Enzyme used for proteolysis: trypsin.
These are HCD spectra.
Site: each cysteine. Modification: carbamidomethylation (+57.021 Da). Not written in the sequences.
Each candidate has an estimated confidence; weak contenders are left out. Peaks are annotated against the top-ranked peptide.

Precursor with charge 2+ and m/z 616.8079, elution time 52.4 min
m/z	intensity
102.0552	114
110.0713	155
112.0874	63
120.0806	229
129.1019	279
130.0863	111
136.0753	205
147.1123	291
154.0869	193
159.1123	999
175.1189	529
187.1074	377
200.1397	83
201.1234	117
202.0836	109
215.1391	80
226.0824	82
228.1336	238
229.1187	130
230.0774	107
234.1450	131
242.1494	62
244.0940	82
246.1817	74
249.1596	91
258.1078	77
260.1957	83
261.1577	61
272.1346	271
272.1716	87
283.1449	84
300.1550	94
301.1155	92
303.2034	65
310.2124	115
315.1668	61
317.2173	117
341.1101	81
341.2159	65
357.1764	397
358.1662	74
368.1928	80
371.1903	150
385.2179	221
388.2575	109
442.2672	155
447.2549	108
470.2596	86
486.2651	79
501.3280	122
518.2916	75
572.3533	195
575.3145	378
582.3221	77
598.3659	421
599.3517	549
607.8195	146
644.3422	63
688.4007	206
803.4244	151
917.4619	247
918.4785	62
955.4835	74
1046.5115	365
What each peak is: 159.1123 -> a2 | 357.1764 -> internal-DLGA | 575.3145 -> y6 | 187.1074 -> b2 | 1046.5115 -> y10 | 147.1123 -> y1 | 129.1019 -> y1-H2O | 917.4619 -> y9 | 688.4007 -> y7 | 803.4244 -> y8 | 234.1450 -> y2 | 102.0552 -> imm. E | 130.0863 -> y1-NH3 | 447.2549 -> y4 | 518.2916 -> y5 | 242.1494 -> internal-LGA
Putative peptide: SVENDLGANVSK (very high)
Chemical formula: C50H85N15O21
Calculated mass: 1231.6044 Da
Intensity explained: 39%
Stretches of unproven order: S1-V2, N9-V10